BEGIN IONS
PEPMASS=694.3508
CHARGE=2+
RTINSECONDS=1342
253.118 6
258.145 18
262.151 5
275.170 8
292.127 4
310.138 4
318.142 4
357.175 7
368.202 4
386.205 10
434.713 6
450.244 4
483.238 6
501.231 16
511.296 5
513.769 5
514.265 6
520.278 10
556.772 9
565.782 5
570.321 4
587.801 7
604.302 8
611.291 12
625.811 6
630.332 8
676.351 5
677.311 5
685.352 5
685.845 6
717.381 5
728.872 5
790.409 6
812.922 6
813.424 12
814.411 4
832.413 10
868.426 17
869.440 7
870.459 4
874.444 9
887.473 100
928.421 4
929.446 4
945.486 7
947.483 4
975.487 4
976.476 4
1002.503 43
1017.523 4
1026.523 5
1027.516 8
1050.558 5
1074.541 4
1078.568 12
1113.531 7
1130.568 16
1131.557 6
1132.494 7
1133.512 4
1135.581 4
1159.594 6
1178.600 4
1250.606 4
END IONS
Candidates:
* SGLQDPNRPIGSF: 99%
Modifications: none
Elemental formula: C60H94N18O20
Theoretical neutral mass: 1386.6892 Da
Mass error: -1.5 ppm
Intensity explained: 59%
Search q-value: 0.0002
Protein's organism: Myxococcus xanthus
Observed mass: 1386.687 Da
Cleavage: one end was not made by the enzyme
Order not shown by the fragments: S1-L3, N7-R8, S12-F13
Annotated peaks: {"253.118": "y2", "310.138": "y3", "520.278": "y5", "790.409": "y7", "887.473": "y8", "1002.503": "y9", "1130.568": "y10", "565.782": "y10^2+", "258.145": "b3", "386.205": "b4", "501.231": "b5", "868.426": "b8", "434.713": "b8^2+", "483.238": "b9^2+", "1078.568": "b10", "1135.581": "b11", "292.127": "y3-H2O", "870.459": "y8-NH3", "1113.531": "y10-NH3", "556.772": "y10-H2O^2+", "947.483": "b9-H2O", "685.352": "parent-H2O^2+", "685.845": "parent-NH3^2+", "357.175": "internal LQD", "368.202": "internal PNR"}

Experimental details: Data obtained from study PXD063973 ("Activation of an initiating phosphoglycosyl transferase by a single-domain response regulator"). The biological material was derived from Myxococcus xanthus DK 1622. Recorded for this sample: strain: DK1622 background; material: cells. Cleaved with trypsin. The mass spectrometer used was Orbitrap Exploris 480, with HCD as the fragmentation method.